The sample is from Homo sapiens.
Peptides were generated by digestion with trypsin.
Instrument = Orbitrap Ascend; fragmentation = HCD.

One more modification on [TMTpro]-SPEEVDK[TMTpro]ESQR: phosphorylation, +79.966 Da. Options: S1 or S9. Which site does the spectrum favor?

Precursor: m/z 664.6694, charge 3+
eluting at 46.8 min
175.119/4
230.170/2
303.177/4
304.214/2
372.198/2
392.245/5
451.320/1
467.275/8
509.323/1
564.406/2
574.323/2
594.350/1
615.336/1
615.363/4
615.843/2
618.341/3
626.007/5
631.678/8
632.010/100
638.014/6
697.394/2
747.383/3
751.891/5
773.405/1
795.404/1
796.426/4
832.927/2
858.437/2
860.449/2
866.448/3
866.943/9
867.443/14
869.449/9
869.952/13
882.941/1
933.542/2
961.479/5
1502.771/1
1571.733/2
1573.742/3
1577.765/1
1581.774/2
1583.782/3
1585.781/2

S9 fits b1 at 392.245, b4 at 747.383 and b6 at 961.479; the alternative, S1, fails to. With the modification at S9, the peptide reads [TMTpro]-SPEEVDK[TMTpro]ES[Phospho]QR.

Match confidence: secure
Marked peaks:
y1: 175.119
y2: 303.177
b1: 392.245
b3: 618.341
b4: 747.383
b6: 961.479
b7++: 697.394
y3-H3PO4: 372.198
y5-H3PO4: 933.542
y5-H3PO4++: 467.275
y7-H3PO4++: 574.323
y10-H3PO4: 1502.771
y10-H3PO4++: 751.891
b9-H3PO4++: 796.426
b10-H3PO4++: 860.449
prec-H3PO4+++: 632.010